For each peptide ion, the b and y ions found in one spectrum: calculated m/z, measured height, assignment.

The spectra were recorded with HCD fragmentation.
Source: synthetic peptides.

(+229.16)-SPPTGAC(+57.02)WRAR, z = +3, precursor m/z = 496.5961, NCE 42
(1074.526,8%) = y9
(876.426,6%) = y7
(740.414,7%) = b6
(669.377,24%) = b5
(621.816,9%) = b9 2+
(612.355,6%) = b4
(588.336,4%) = y4
(586.293,70%) = y10 2+
(537.767,47%) = y9 2+
(489.240,5%) = y8 2+
(438.716,7%) = y7 2+
(414.255,9%) = b2
(410.206,4%) = y6 2+
(402.257,3%) = y3
(374.687,4%) = y5 2+
(317.202,100%) = b1
(294.672,8%) = y4 2+
(246.156,20%) = y2
(201.632,3%) = y3 2+
(175.119,66%) = y1

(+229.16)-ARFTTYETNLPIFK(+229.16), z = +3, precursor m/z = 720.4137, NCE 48
(1313.669,4%) = b9
(1199.626,1%) = b8
(1098.578,7%) = b7
(969.536,4%) = b6
(806.472,4%) = b5
(733.481,27%) = y4
(705.424,1%) = b4
(657.338,8%) = b9 2+
(636.428,26%) = y3
(604.377,2%) = b3
(600.317,8%) = b8 2+
(549.793,36%) = b7 2+
(523.344,100%) = y2
(485.271,12%) = b6 2+
(457.308,9%) = b2
(403.740,8%) = b5 2+
(376.276,79%) = y1
(353.216,2%) = b4 2+
(301.207,15%) = b1
(229.158,10%) = b2 2+

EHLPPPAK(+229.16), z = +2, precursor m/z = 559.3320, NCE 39
(851.555,3%) = y6
(738.471,78%) = y5
(641.418,68%) = y4
(544.366,66%) = y3
(447.313,9%) = y2
(380.193,71%) = b3
(376.276,21%) = y1
(369.739,37%) = y5 2+
(321.213,66%) = y4 2+
(267.109,100%) = b2

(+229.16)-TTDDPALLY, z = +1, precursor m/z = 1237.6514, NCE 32
(1056.578,16%) = b8
(943.493,29%) = b7
(830.409,23%) = b6
(759.372,5%) = b5
(662.319,100%) = b4
(576.339,1%) = y5
(547.292,24%) = b3
(432.266,3%) = b2
(331.218,5%) = b1

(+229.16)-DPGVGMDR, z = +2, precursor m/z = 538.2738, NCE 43
(901.429,4%) = b7
(786.402,3%) = b6
(731.350,100%) = y7
(655.361,17%) = b5
(634.298,4%) = y6
(598.340,8%) = b4
(577.276,2%) = y5
(499.271,17%) = b3
(478.208,4%) = y4
(421.186,1%) = y3
(345.197,67%) = b1
(290.146,2%) = y2
(175.119,62%) = y1

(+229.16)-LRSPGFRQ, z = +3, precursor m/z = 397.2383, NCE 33
(887.530,3%) = b6
(740.462,4%) = b5
(691.352,23%) = y6
(604.320,85%) = y5
(522.319,10%) = b7 2+
(507.267,81%) = y4
(450.246,22%) = y3
(444.269,53%) = b6 2+
(424.230,8%) = y7 2+
(370.734,41%) = b5 2+
(343.254,34%) = b1
(302.664,48%) = y5 2+
(293.697,30%) = b3 2+
(250.181,100%) = b2 2+
(147.076,15%) = y1

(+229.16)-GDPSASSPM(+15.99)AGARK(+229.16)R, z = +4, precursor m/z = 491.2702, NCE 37
(831.405,10%) = b7
(744.373,14%) = b6
(732.401,3%) = y12 2+
(688.885,6%) = y11 2+
(657.341,38%) = b5
(653.367,18%) = y10 2+
(609.851,10%) = y9 2+
(586.303,47%) = b4
(566.335,44%) = y8 2+
(517.808,16%) = y7 2+
(499.271,17%) = b3
(444.290,33%) = y6 2+
(435.913,6%) = y10 3+
(408.772,10%) = y5 2+
(406.903,10%) = y9 3+
(402.219,100%) = b2
(377.892,40%) = y8 3+
(287.192,4%) = b1
(230.164,9%) = y3 3+
(175.119,21%) = y1

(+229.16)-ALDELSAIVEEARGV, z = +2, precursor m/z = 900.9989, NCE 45
(1272.679,18%) = y12
(1143.637,12%) = y11
(1042.598,14%) = b8
(1030.553,13%) = y10
(929.514,44%) = b7
(872.484,7%) = y8
(858.477,45%) = b6
(771.445,33%) = b5
(759.400,8%) = y7
(660.331,6%) = y6
(658.361,80%) = b4
(531.289,36%) = y5
(529.318,100%) = b3
(414.291,23%) = b2
(402.246,37%) = y4
(301.207,92%) = b1

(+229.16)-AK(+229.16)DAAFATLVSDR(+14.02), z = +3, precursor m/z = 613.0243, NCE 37
(993.536,19%) = y9
(922.499,6%) = y8
(824.969,20%) = b12 2+
(775.431,12%) = y7
(768.933,10%) = y12 2+
(767.456,4%) = b11 2+
(723.940,14%) = b10 2+
(704.394,10%) = y6
(674.405,23%) = b9 2+
(617.863,41%) = b8 2+
(603.346,7%) = y5
(567.340,28%) = b7 2+
(531.821,22%) = b6 2+
(490.262,7%) = y4
(458.287,19%) = b5 2+
(422.768,87%) = b4 2+
(391.194,4%) = y3
(304.162,2%) = y2
(301.207,10%) = b1
(189.135,100%) = y1

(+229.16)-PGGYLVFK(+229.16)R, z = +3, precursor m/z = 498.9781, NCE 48
(1168.704,12%) = y8
(963.550,3%) = b7
(891.598,8%) = y5
(816.482,11%) = b6
(778.514,7%) = y4
(717.413,33%) = b5
(679.445,7%) = y3
(604.329,90%) = b4
(584.856,8%) = y8 2+
(556.345,3%) = y7 2+
(532.377,4%) = y2
(441.266,87%) = b3
(389.760,4%) = y4 2+
(384.244,21%) = b2
(340.226,3%) = y3 2+
(175.119,100%) = y1

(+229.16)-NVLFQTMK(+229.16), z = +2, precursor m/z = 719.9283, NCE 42
(1095.643,1%) = y7
(996.575,4%) = y6
(932.540,2%) = b6
(883.491,7%) = y5
(831.493,6%) = b5
(736.422,6%) = y4
(703.434,10%) = b4
(608.364,13%) = y3
(556.366,31%) = b3
(507.316,14%) = y2
(443.282,55%) = b2
(376.276,33%) = y1
(344.213,100%) = b1

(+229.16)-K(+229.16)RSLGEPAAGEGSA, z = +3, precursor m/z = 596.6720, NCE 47
(1226.762,1%) = b7
(1129.709,4%) = b6
(1000.667,2%) = b5
(777.954,3%) = b11 2+
(713.433,18%) = b10 2+
(684.922,18%) = b9 2+
(649.403,59%) = b8 2+
(613.885,68%) = b7 2+
(587.428,4%) = b1
(565.358,100%) = b6 2+
(500.837,19%) = b5 2+
(472.326,4%) = b4 2+
(415.784,5%) = b3 2+
(372.268,8%) = b2 2+
(294.218,1%) = b1 2+
(234.108,7%) = y3
(177.087,55%) = y2